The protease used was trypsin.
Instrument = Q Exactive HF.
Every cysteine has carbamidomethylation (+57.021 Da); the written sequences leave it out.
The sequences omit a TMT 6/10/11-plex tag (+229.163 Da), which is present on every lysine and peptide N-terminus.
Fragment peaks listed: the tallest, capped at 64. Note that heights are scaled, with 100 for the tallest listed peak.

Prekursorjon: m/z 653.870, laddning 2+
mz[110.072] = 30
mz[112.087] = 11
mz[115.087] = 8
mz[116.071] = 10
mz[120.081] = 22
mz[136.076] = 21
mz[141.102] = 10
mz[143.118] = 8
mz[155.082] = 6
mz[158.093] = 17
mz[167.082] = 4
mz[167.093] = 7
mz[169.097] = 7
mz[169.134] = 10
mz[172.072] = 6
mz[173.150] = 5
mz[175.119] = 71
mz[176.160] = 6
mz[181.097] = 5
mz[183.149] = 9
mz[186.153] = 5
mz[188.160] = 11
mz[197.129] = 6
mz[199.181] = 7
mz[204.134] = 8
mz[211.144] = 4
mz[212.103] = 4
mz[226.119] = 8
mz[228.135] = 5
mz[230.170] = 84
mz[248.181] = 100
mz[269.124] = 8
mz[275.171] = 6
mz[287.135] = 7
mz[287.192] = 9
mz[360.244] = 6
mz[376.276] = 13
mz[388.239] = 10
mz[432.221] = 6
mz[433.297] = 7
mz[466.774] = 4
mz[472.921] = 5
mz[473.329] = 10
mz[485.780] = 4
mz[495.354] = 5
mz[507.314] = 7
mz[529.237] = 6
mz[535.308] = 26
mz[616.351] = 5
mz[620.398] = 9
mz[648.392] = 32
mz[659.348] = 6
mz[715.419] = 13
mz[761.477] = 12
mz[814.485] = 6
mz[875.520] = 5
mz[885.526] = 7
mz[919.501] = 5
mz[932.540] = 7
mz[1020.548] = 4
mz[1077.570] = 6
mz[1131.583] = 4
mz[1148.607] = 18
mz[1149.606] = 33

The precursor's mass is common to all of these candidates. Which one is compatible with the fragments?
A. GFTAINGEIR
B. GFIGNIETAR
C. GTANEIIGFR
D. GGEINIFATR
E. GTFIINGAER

E fits best. b and y ions matched: 4 for A, 3 for B, 5 for C, 3 for D and 12 for E.

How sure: very strong
Peak labels: 112.087 = imm(R-NH3) | 120.081 = imm(F) | 158.093 = y1-NH3+ | 175.119 = y1+ | 230.170 = tag ion | 287.135 = y2-NH3+ | 287.192 = b1+ | 360.244 = a2+ | 388.239 = b2+ | 432.221 = y4+ | 507.314 = a3+ | 529.237 = y5-NH3+ | 535.308 = b3+ | 620.398 = a4+ | 648.392 = b4+ | 659.348 = y6+ | 761.477 = b5+ | 875.520 = b6+ | 919.501 = y8+ | 932.540 = b7+ | 1020.548 = y9+